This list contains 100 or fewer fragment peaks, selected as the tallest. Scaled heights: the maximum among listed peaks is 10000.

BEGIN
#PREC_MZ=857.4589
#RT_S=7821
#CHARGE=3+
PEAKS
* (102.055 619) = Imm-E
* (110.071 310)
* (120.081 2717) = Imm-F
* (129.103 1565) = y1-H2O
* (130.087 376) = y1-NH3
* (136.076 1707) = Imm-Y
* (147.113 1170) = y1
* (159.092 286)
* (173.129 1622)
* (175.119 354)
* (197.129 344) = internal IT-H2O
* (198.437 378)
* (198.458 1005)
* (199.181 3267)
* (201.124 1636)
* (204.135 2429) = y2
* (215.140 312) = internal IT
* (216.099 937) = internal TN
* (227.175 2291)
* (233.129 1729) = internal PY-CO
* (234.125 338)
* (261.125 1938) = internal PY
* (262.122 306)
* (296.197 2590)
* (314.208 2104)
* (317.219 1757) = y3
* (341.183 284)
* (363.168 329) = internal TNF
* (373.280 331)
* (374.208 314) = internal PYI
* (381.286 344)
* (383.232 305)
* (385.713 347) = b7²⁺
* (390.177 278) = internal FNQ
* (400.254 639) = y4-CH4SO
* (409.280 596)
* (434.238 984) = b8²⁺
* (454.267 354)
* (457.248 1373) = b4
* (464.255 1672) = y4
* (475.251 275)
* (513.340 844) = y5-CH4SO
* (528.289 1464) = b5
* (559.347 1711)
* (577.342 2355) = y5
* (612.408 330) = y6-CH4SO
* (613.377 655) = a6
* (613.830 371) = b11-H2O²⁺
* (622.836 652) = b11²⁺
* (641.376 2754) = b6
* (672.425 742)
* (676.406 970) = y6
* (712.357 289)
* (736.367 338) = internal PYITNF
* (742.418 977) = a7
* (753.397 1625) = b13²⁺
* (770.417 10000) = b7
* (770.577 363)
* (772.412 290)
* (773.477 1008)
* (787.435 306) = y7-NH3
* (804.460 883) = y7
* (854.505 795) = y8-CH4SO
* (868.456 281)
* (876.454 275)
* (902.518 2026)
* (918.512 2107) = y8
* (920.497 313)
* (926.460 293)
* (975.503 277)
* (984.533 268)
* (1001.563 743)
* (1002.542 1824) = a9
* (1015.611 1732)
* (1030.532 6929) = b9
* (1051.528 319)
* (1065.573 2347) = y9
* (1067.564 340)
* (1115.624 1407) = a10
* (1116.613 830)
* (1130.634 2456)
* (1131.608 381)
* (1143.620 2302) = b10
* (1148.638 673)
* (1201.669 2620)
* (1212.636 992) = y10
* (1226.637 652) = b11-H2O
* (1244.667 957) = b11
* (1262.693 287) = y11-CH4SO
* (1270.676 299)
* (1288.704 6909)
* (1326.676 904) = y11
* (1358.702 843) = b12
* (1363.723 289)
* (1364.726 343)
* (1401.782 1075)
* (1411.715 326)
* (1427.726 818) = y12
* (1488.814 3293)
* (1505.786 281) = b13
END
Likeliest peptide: RTAQAIEPYITNFFNQVLM(+15.99)LGK, probability 0.99
Modifications: oxidation on M19; Intensity explained: 59%; Bond coverage: 18 of 21; From protein: Sister chromatid cohesion protein PDS5 homolog B (PDS5B, Q9NTI5); Location: 224-245; Protein's organism: Homo sapiens; Precursor neutral mass: 2569.355 Da

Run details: The sample material stems from Homo sapiens. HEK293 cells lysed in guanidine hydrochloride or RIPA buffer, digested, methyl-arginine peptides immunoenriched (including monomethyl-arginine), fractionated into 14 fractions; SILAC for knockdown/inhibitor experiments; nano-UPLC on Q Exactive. Peptides were produced with trypsin as the protease. Fragmentation | HCD.